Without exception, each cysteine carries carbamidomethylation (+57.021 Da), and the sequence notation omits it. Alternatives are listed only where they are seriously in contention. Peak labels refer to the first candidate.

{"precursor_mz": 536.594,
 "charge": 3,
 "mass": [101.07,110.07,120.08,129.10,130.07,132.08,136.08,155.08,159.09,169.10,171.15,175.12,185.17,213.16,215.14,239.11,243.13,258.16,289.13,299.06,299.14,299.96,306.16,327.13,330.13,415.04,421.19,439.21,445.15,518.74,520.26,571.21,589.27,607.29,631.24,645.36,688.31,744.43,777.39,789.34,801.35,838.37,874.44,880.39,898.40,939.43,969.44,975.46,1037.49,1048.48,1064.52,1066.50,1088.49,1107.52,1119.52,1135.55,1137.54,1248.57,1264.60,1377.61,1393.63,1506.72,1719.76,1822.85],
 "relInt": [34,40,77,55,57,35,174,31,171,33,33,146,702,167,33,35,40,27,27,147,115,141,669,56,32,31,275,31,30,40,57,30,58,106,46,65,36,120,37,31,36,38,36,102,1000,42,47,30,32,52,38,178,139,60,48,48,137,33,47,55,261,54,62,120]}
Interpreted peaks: y1 +R (175.12), y2 +M (306.16), y3 +D(+23.96) (445.15), y5 +SV (631.24), y7 +GL (801.35), y8 +P (898.40), y9 +A (969.44), y10 +P (1066.50), y11 +A (1137.54), b2 +VI (213.16), y2-NH3 (289.13), y8-H2O (880.39), y10-H2O (1048.48), y11-H2O (1119.52), y12-H2O (1248.57), y13-H2O (1377.61), a2 (185.17), internal PG (155.08), internal AP (169.10), internal IE-CO (215.14), internal IE (243.13), internal EEA (330.13)
Interpretation: VIEEAPAPGLSVDMR + an aluminium ion in place of three protons (+23.958 Da) (site open) [high, 90%]
Protein: 3-methylcrotonyl-CoA carboxylase, putative (Tb08.10K10.840, Q57YQ4)
Position in protein: 248-262
Organism: Trypanosoma brucei

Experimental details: The sample is from Trypanosoma brucei. Recorded for this sample: material: cells; time: bloodstream form. The digest was prepared with trypsin. Instrument for these spectra: Q Exactive. These are deconvoluted peaks, so an ion of higher charge, the precursor included, can appear at its 1+ m/z.